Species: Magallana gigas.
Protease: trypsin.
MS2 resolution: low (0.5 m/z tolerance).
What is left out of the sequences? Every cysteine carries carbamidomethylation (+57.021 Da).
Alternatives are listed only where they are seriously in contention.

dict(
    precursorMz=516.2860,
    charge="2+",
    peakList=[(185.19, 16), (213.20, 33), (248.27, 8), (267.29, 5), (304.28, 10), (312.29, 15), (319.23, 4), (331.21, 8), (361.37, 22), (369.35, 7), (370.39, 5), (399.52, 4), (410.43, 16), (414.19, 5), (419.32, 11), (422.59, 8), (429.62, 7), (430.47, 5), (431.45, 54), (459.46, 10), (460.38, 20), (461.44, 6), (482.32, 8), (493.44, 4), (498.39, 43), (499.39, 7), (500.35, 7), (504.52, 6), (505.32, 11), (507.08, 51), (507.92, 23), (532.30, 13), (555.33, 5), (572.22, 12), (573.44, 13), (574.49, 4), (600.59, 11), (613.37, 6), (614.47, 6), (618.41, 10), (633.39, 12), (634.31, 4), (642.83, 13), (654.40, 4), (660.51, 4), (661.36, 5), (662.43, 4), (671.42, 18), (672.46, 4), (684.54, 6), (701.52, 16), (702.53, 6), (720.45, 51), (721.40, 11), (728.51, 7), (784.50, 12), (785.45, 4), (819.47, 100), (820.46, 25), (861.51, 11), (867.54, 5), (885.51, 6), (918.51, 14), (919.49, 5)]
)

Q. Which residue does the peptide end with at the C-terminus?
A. That is arginine (R).

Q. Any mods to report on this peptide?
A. No modifications to list.

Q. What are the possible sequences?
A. VLVSTLDER
P(correct): 90%

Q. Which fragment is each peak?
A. a2 (185.19) | b2 (213.20) | y2 (304.28) | b3 (312.29) | y7(2+) (410.43) | y3 (419.32) | b5-18 (482.32) | b5 (500.35) | parent-18(2+) (507.08) | y4 (532.30) | b6 (613.37) | y5 (633.39) | y5 13C (634.31) | y6 (720.45) | y6 13C (721.40) | b7 (728.51) | y7 (819.47) | y7 13C (820.46)

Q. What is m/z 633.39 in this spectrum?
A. Ion y5 is the peak at m/z 633.39: the last 5 residues (TLDER), charge 1+.

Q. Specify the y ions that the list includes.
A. y2, y3, y4, y5, y6 and y7.

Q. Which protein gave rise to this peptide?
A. Glycerophosphocholine phosphodiesterase GPCPD1 (A0A8W8KQ67), residues 227 to 235 (not unique: other genes encoding it, 3).